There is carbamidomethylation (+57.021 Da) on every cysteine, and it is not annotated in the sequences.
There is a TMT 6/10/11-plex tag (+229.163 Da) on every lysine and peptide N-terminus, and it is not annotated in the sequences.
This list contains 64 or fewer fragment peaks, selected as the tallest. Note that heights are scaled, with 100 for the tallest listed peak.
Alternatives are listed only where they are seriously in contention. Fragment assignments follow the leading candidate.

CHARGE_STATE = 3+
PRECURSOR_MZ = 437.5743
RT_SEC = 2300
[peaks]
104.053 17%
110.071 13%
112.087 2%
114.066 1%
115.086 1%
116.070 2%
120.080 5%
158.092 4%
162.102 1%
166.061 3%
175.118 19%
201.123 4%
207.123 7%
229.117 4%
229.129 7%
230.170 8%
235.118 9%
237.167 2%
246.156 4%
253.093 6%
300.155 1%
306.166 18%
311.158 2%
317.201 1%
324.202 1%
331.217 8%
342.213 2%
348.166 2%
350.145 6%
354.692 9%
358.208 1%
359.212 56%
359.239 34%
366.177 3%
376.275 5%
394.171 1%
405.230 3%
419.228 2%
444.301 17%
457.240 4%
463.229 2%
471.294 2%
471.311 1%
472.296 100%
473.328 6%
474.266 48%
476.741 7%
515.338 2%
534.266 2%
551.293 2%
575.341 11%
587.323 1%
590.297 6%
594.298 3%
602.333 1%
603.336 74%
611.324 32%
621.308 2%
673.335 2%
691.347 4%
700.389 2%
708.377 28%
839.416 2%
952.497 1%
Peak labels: 175.118 (y1), 246.156 (y2), 359.239 (y3), 474.266 (y4), 611.324 (y5), 306.166 (y5(2+)), 708.377 (y6), 354.692 (y6(2+)), 839.416 (y7), 952.497 (y8), 359.212 (b1), 472.296 (b2), 603.336 (b3), 700.389 (b4), 419.228 (b5(2+)), 476.741 (b6(2+)), 158.092 (y1-NH3), 229.129 (y2-NH3), 342.213 (y3-NH3), 457.240 (y4-NH3), 594.298 (y5-NH3), 691.347 (y6-NH3), 331.217 (a1), 444.301 (a2), 575.341 (a3), 201.123 (DL-CO internal), 207.123 (PH-CO internal), 229.117 (DL internal), 235.118 (PH internal), 253.093 (HD internal), 300.155 (DLA internal), 350.145 (PHD internal), 366.177 (HDL internal), 463.229 (PHDL internal), 534.266 (PHDLA internal), 104.053 (immonium M), 110.071 (immonium H), 112.087 (immonium R-NH3), 230.170 (whole tag)
Matches: {"ELMPHDLAR": "99%"}
Calculated mass: 1309.7015 Da
Precursor error: -0.4 ppm
Cleavages seen: 8 of 8
Source protein: Trifunctional enzyme subunit beta, mitochondrial (HADHB, A0ABI7XL76)
Protein positions: 108-116
Protein's organism: Felis catus
Observed mass: 1309.701 Da

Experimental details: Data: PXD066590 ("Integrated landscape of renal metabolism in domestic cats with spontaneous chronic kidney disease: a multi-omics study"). The sample is from Felis catus. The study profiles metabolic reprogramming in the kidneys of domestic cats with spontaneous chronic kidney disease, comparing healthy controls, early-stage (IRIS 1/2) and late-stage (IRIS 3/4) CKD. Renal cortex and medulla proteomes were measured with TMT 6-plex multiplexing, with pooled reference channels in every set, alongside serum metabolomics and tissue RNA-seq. Recorded for this sample: material: kidney cortex. For digestion, trypsin was used. What were the spectra measured on? Orbitrap Fusion Lumos.